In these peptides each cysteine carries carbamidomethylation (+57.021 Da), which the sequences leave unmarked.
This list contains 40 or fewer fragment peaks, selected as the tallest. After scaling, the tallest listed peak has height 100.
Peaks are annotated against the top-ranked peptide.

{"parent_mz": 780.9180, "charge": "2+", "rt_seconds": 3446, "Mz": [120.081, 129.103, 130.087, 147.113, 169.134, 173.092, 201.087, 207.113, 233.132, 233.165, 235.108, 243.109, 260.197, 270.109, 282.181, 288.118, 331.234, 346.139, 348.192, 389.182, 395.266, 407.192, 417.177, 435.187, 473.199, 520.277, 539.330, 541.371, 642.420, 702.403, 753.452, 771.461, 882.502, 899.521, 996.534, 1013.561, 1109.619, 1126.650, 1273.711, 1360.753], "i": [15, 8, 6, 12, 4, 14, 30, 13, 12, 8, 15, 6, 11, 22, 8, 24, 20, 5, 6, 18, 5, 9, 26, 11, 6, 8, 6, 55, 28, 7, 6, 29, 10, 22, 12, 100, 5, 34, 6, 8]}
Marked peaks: y1 147.11; y2 260.20; y3 331.23; y5 541.37; y6 642.42; y7 771.46; y8 899.52; y9 1013.56; y10 1126.65; y11 1273.71; y12 1360.75; b2 201.09; b3 288.12; b4 435.19; y1-H2O 129.10; y1-NH3 130.09; y7-H2O 753.45; y8-NH3 882.50; y9-NH3 996.53; y10-NH3 1109.62; b3-H2O 270.11; b4-H2O 417.18; a2 173.09; a4 407.19; internal-SF-CO 207.11; internal-SF 235.11; internal-NQ 243.11; internal-PIA 282.18; internal-SFI 348.19; internal-PIAL 395.27; internal-NQET 473.20; immonium F 120.08
Call: AESFINQETPIALK
P(correct): 99%
Elemental formula: C70H113N17O23
Mass error: +1.2 ppm
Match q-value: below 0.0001
Protein: Glucoamylase (SMACR_06215, A0A8S8ZMJ2)
Location: 74-87
Organism: Sordaria macrospora
Termini: one end was not made by the enzyme
Residues whose order the peaks leave open: A1-E2, P10-I11

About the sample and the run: Organism(s): Sordaria macrospora. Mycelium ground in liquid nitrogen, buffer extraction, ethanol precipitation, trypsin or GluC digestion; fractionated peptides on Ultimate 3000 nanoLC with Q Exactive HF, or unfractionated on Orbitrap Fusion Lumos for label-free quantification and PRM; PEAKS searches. The digest was prepared with trypsin.